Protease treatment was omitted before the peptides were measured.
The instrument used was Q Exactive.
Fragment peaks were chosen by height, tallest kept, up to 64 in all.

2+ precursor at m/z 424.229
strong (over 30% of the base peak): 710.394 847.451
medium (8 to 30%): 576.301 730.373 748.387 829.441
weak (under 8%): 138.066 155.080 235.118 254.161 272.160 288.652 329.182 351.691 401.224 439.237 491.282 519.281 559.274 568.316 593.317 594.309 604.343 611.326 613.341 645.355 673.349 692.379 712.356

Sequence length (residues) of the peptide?
Residue count: 9.

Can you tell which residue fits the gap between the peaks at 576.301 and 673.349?
The interval measures 97.048 and matches proline (P), residue mass 97.053.

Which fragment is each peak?
272.160,y3 +PGV
329.182,y4 +G
613.341,y7 +RGA
710.394,y8 +P
235.118,b2 +HP
519.281,b5 +RGA
576.301,b6 +G
288.652,b6^2
673.349,b7 +P
730.373,b8 +G
559.274,b6-17
712.356,b8-18
491.282,a5
645.355,a7
847.451,p
155.080,int GP
254.161,int PR

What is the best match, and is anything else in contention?
HPRGAGPGV
ID confidence: 99%

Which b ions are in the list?
b2, b5, b6, b7 and b8.

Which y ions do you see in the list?
y3, y4, y7 and y8.

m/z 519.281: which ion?
At m/z 519.281 the ion is b5, which denotes the first 5 residues (HPRGA), charge 1+.